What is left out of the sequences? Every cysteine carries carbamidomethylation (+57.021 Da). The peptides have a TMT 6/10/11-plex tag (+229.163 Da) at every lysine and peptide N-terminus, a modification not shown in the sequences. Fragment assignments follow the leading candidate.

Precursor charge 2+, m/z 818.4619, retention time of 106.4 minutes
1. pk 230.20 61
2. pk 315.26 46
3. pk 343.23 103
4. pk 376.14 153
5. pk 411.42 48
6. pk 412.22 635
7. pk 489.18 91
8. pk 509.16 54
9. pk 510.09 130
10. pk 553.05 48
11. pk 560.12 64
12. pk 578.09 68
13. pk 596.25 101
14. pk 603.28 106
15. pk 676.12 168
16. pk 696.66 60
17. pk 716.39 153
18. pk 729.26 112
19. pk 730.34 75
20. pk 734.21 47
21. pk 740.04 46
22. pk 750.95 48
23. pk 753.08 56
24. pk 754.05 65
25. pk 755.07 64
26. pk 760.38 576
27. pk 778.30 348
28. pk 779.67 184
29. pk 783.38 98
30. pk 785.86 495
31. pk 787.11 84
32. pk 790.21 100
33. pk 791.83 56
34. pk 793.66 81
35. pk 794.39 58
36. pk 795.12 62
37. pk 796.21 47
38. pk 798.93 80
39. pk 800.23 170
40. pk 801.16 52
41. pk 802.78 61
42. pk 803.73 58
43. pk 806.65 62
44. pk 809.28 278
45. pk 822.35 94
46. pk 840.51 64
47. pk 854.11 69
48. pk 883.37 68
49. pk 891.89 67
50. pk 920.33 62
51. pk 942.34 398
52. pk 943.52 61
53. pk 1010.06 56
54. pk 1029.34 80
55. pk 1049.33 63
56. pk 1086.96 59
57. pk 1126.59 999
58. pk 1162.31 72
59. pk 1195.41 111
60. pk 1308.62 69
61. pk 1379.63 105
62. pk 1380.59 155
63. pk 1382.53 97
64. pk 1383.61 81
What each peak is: 376.14 [y1], 489.18 [y2], 603.28 [y3], 716.39 [y4], 942.34 [y6], 1126.59 [y8], 343.23 [b1], 510.09 [b2], 920.33 [b6], 412.22 [b2-H3PO4], 509.16 [b3-H3PO4], 596.25 [b4-H3PO4], 676.12 [b4-H2O], 822.35 [b6-H3PO4], 1049.33 [b8-H3PO4], 315.26 [a1], 809.28 [prec-H2O^2], 943.52 [y6 M+1]
Assignment: IS(ph)PSPELNLK
Probability: 99%
PTMs: phosphorylation on S2
Calculated mass: 1634.9050 Da
Error: +2.6 ppm
Explained intensity: 44%

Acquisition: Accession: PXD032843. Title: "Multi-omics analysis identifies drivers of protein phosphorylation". Sample species: Mus musculus. The sample: strain: Collaborative Cross strains (mixed in multiplex); material: liver; treatment: fasted 6 hours; extract: Fe-NTA phosphopeptide enrichment; multiplexed samples: male and female mice of 58 Collaborative Cross strains plus pooled reference. The digest was prepared with trypsin. The technique used to fragment the peptides was CID. Low-resolution MS/MS; allow 0.5 m/z on fragment masses.